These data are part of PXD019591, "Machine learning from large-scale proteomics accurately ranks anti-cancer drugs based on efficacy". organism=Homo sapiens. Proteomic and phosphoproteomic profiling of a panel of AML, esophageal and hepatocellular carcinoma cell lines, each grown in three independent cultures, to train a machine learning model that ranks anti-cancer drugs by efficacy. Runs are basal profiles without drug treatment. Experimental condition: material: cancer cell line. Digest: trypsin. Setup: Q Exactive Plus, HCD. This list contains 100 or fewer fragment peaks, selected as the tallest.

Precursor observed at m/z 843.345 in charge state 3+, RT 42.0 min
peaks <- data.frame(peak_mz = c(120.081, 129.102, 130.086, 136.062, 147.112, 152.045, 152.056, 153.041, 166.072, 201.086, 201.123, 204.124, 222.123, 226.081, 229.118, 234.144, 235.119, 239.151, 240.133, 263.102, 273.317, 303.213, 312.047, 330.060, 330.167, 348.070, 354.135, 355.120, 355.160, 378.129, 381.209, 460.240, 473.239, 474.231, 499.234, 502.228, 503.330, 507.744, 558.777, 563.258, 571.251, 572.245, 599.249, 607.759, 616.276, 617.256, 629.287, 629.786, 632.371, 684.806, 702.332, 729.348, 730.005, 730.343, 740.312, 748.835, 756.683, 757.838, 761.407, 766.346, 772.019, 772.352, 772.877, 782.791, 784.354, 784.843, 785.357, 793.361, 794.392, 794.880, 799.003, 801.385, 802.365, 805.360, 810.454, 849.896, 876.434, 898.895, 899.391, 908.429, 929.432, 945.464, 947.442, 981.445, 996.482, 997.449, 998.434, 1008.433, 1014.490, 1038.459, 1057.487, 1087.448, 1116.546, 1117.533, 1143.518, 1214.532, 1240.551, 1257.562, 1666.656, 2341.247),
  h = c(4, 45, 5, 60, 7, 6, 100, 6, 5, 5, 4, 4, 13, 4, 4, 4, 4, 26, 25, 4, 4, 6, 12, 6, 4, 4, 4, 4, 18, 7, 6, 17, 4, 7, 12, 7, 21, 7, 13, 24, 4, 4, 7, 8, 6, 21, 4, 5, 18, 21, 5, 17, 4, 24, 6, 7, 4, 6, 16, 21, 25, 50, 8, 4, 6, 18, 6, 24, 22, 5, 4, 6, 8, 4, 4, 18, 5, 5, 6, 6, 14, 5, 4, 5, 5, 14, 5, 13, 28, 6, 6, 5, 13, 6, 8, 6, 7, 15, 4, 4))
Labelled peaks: y1 +K at 147.11, y2 +R at 303.21, y4 +SL at 503.33, y5 +E at 632.37, y6 +E at 761.41, y6(2+) at 381.21, y7 +D at 876.43, b8 at 947.44, b8(2+) at 474.23, y1-18 at 129.10, y1-17 at 130.09, y8-98 at 945.46, y8-98(2+) at 473.24, y15-98(2+) at 898.90, y18-98(2+) at 1087.45, b2-18 at 239.15, b2-17 at 240.13, b2-18(2+) at 120.08, b3-17 at 355.16, b4-17 at 502.23, b5-18 at 616.28, b5-17 at 617.26, b6-18 at 729.35, b6-17 at 730.34, b7-17 at 801.39, b8-18 at 929.43, b9-18 at 1057.49, ESL internal at 330.17, DFD internal at 378.13, y15-98(2+) 13C at 899.39
First choice: QKDFDIAEQNES(ph)S(ph)DEESLRK [very strong]
Modifications: phosphorylation on S12 and phosphorylation on S13
Intensity explained: 31%
Bond coverage: 7 of 19
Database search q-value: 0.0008
Order not fixed by the main ion series: Q1-E8, Q9-S13, S17-L18